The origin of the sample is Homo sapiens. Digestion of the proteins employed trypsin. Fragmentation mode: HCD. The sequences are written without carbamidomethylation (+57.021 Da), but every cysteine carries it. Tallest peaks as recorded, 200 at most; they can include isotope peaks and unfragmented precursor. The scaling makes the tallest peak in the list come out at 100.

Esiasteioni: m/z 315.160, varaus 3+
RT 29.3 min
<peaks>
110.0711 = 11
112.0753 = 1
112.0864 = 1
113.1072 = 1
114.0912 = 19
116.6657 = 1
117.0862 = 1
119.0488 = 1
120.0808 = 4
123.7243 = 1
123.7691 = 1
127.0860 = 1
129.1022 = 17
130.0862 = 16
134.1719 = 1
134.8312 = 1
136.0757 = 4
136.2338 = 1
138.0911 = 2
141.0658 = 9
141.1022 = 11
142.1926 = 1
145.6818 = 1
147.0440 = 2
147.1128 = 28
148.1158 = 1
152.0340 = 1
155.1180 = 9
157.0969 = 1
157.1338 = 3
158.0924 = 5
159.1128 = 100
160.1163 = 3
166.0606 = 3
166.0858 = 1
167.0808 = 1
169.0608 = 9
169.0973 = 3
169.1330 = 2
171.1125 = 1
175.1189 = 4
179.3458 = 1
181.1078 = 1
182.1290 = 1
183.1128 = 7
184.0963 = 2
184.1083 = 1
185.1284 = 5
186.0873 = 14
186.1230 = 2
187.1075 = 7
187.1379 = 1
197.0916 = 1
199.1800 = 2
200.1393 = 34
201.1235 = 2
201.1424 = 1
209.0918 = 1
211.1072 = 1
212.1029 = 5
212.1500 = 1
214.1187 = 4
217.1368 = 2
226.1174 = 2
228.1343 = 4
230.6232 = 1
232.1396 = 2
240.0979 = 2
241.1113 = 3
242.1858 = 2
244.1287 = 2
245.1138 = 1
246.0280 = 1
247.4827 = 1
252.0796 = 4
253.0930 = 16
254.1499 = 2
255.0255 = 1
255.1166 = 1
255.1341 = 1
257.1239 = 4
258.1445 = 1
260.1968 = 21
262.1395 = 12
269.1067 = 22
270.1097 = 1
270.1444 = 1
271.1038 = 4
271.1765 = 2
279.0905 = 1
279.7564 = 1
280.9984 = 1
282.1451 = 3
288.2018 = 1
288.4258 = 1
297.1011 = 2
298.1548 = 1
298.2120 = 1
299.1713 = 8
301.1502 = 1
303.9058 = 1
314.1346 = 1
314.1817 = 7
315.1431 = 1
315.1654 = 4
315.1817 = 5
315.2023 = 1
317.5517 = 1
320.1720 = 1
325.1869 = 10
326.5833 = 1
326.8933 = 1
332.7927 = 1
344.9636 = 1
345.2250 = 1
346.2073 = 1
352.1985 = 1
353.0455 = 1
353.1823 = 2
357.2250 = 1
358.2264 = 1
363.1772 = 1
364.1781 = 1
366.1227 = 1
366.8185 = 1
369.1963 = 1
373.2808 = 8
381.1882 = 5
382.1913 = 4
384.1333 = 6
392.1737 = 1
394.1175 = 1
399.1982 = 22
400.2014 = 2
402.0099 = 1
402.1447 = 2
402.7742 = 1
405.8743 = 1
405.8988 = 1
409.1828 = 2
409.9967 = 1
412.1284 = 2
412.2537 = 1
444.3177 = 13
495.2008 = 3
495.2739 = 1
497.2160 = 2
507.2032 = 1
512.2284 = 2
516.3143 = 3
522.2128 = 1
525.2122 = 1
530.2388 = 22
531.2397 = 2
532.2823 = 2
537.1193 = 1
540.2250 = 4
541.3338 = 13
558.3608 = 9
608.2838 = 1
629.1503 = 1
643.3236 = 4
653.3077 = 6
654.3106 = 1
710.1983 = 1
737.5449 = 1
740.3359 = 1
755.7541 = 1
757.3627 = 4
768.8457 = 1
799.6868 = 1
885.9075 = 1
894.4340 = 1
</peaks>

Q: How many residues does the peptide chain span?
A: It has 8 residues.

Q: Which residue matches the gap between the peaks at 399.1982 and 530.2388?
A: The observed gap, 131.0406, agrees with the residue mass of methionine (M), 131.0405.

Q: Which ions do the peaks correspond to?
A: {"159.1128": "a2", "147.1128": "y1", "530.2388": "y4", "399.1982": "y3", "129.1022": "y1-H2O", "130.0862": "y1-NH3", "262.1395": "y2", "110.0711": "imm(H)", "187.1075": "b2", "384.1333": "int(MHD)", "381.1882": "y3-H2O", "643.3236": "y5", "382.1913": "int(IMH)", "757.3627": "y6", "160.1163": "a2 M+1", "169.0973": "b2-H2O", "531.2397": "y4 M+1", "244.1287": "y2-H2O", "512.2284": "y4-H2O", "497.2160": "int(IMHD)", "400.2014": "y3 M+1", "301.1502": "b3", "740.3359": "y6-NH3", "245.1138": "y2-NH3", "148.1158": "y1 M+1"}

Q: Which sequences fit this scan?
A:
* SVNIMHDK (99%)

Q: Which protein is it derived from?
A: Cytochrome P450 4F11 (CYP4F11, Q9HBI6), residues 170 to 177.

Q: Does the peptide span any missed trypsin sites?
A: No site was missed.

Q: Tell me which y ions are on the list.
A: y1, y2, y3, y4, y5 and y6.